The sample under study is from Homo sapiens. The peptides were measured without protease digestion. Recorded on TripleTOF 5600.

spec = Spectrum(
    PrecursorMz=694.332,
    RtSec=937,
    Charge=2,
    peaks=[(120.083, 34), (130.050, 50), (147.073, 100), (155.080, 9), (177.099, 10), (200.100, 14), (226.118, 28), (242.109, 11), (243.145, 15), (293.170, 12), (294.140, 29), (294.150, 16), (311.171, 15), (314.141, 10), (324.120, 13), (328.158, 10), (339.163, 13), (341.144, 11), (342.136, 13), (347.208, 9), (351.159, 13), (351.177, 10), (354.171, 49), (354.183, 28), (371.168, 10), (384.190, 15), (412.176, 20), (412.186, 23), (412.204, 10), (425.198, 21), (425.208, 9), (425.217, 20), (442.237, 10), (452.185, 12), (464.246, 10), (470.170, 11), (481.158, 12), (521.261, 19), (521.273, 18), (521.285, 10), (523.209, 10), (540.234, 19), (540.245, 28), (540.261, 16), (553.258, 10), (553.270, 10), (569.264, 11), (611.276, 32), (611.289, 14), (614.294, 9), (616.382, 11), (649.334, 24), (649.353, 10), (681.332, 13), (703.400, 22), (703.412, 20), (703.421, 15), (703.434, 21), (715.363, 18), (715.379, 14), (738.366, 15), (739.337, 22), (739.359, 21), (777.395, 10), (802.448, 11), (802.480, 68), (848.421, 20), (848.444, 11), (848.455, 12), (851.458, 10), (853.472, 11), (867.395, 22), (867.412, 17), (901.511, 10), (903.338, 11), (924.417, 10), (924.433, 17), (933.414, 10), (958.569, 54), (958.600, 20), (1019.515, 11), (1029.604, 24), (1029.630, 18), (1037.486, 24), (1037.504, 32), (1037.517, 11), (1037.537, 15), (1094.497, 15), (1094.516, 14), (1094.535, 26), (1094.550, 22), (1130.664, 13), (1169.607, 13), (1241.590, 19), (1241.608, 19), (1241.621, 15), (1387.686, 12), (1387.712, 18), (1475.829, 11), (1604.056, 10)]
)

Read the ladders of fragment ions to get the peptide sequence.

Since the precursor at m/z 694.332 has charge 2+, its neutral mass is 1386.649 Da.

y ladder, starting at 19.018 for water plus a proton, read from the C-terminus:
y2 294.140: +275.122 = perhaps F + Q, or K + M(+15.99) (order unknown)
y4 464.246: +170.106 = perhaps A + V, or G + L/I (order unknown)
y5 521.273: +57.027 = G
y6 649.334: +128.061 = Q
y7 777.395: +128.061 = Q
y8 848.421: +71.026 = A
End of the y ladder to MH+: 539.24 = residues not identified by this step

Start at 1.007 (a proton) and follow the b series from the N-terminus:
b 341.144: +340.137 = residues not identified by this step
b 412.186: +71.042 = A
b 540.245: +128.059 = Q
b 611.276: +71.031 = A
b 739.337: +128.061 = Q
b 867.395: +128.058 = Q
b 924.417: +57.022 = G
b 1037.504: +113.087 = L/I
b 1094.516: +57.012 = G
b 1241.590: +147.074 = F
Delta (MH+ - H2O - last b): 128.06 = Q

Together the steps give <340.137>AQAQQGLGFQ, with each open stretch written as its mass. Read L as L or I.

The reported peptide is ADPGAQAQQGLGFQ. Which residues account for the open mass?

ADPG accounts for the 340.137 gap (calc. 340.138).
The whole peptide comes to 1386.653 Da, against 1386.649 measured.

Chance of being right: 99%
Fragment ions:
130.050	y1-NH3
120.083	F immonium
611.276	b7
1037.504	b11
294.140	y2
540.245	b6
226.118	int. PGA
649.334	y6
412.186	b5
739.337	b8
867.395	b9
848.421	y8
425.217	int. PGAQA
1241.590	b13
521.273	y5
384.190	a5
1094.516	b12
341.144	b4
777.395	y7
523.209	b6-NH3
924.417	b10
553.270	int. PGAQAQ
464.246	y4
Further peaks fit a co-eluting peptide: EETAGVVSTNLIR [z=2] - y5 616.382, y6 703.412, y7 802.480, y9 958.569, y10 1029.604